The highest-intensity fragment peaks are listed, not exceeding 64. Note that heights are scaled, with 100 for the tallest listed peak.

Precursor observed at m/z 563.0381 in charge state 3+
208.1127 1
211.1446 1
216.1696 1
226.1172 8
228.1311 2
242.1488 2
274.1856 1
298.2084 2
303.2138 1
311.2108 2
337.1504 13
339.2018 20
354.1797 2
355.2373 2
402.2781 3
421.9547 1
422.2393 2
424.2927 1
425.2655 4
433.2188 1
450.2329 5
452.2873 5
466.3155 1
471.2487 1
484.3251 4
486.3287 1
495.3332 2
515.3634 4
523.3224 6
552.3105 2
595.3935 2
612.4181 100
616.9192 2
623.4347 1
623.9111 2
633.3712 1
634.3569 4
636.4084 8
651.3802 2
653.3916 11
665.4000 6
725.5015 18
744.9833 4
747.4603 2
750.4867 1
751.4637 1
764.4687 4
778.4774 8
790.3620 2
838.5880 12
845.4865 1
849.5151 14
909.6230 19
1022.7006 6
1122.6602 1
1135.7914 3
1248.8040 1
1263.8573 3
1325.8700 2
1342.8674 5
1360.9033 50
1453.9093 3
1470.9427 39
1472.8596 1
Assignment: VVQPQLLALLPIVRK
Assignment confidence: 99%
PTMs: none; Elemental formula: C80H143N21O18; Matched intensity: 70%; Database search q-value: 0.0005; Neutral mass: 1686.092 Da
Annotated peaks: y2 = 303.2138; y3 = 402.2781; y4 = 515.3634; y5 = 612.4181; y6 = 725.5015; y7 = 838.5880; y8 = 909.6230; y9 = 1022.7006; y10 = 1135.7914; y11 = 1263.8573; y12 = 1360.9033; y13^2 = 744.9833; b5 = 552.3105; b6 = 665.4000; b7 = 778.4774; b8 = 849.5151; y5-NH3 = 595.3935; y11-NH3^2 = 623.9111; a7 = 750.4867; LP internal = 211.1446; QP internal = 226.1172; QL internal = 242.1488; PQL internal = 339.2018; PQLL internal = 452.2873; PIVR internal = 466.3155; PQLLA internal = 523.3224; PQLLAL internal = 636.4084

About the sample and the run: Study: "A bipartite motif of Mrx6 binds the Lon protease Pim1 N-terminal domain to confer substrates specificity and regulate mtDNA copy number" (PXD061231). The biological material was derived from Saccharomyces cerevisiae. The sample: material: mitochondria. enzyme=trypsin. The peptides were measured on impact II. Multiply charged fragments may be listed at their singly charged m/z, since the data were charge-deconvoluted.